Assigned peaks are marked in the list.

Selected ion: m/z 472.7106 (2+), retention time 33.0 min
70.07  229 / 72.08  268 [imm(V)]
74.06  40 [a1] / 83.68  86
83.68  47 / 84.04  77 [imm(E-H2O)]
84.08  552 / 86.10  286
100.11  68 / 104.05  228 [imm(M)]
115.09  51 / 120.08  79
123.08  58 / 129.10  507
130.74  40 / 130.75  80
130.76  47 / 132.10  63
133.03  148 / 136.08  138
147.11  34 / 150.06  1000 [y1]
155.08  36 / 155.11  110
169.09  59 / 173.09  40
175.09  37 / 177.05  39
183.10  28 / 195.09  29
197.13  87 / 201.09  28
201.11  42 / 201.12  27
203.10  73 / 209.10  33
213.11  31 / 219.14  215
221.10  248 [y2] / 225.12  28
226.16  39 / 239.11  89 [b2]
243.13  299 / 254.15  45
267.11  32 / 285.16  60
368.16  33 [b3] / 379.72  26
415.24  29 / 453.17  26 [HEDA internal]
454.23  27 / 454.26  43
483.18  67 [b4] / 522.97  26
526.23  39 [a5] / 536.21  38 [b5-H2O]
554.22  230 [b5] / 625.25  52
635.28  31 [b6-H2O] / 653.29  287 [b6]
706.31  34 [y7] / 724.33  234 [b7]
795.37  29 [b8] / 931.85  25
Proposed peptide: THEDAVAAM
Reliability: firm, 99%
Modified residues: none; Chemical formula: C38H61N11O15S; Calculated mass: 943.4069 Da; Precursor mass error: -0.3 ppm; Cleavages seen: 7 of 8; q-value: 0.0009; Precursor neutral mass: 943.407 Da; Residues whose order the peaks leave open: T1-H2

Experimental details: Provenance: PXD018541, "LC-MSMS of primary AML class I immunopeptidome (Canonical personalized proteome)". The sample material stems from Homo sapiens. The study sought tumor-specific antigens for an anti-leukemia vaccine by deep profiling of MHC class I-presented peptides from primary acute myeloid leukemia samples of 19 patients. Immunopeptidomes were searched against personalized canonical proteomes derived from each patient's RNA sequencing. One patient sample was expanded as a xenograft tumor in immunodeficient mice. Sample details: material: leukemic blasts; clinical group: acute myeloid leukemia; extract: MHC class I peptides. No protease was used to prepare these peptides. Spectra from Q Exactive HF.